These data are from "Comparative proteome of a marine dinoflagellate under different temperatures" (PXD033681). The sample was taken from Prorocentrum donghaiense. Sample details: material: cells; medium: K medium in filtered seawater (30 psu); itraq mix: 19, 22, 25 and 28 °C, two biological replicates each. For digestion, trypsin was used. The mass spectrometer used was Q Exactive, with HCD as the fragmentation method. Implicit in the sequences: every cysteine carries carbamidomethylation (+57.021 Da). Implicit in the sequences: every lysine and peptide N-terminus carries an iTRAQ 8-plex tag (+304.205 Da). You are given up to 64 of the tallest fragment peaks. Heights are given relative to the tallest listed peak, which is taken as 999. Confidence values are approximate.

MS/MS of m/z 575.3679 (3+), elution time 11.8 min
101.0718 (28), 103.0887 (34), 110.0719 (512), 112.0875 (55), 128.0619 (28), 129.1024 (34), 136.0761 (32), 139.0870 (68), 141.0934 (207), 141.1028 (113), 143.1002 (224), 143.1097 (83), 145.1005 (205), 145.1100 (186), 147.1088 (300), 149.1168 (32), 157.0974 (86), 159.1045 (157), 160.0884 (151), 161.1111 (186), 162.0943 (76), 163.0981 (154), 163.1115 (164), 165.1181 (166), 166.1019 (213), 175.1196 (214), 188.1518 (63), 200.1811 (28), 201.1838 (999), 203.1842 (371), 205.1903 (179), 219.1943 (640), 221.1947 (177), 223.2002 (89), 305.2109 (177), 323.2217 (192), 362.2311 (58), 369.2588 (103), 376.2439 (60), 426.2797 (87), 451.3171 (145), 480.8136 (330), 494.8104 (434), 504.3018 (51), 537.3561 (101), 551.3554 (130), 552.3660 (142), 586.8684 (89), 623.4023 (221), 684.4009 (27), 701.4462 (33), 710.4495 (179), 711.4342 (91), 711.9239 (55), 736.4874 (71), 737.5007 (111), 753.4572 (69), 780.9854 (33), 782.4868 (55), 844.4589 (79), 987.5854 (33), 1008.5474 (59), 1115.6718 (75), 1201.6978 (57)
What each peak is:
451.3171	y1
552.3660	y2
623.4023	y3
736.4874	y4
987.5854	y7
737.5007	b1
369.2588	b1(2+)
426.2797	b3(2+)
494.8104	b4(2+)
551.3554	b5(2+)
586.8684	b6(2+)
110.0719	imm H
305.2109	cleaved tag
Putative peptide: KGGHLATK
Probability correct: 99%
Elemental formula: C56[13C]21H134N21[15N]3O19 | Theoretical neutral mass: 1723.0873 Da | Precursor error: -3.1 ppm | Share of listed intensity explained: 23% | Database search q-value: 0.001 | Observed mass: 1723.082 Da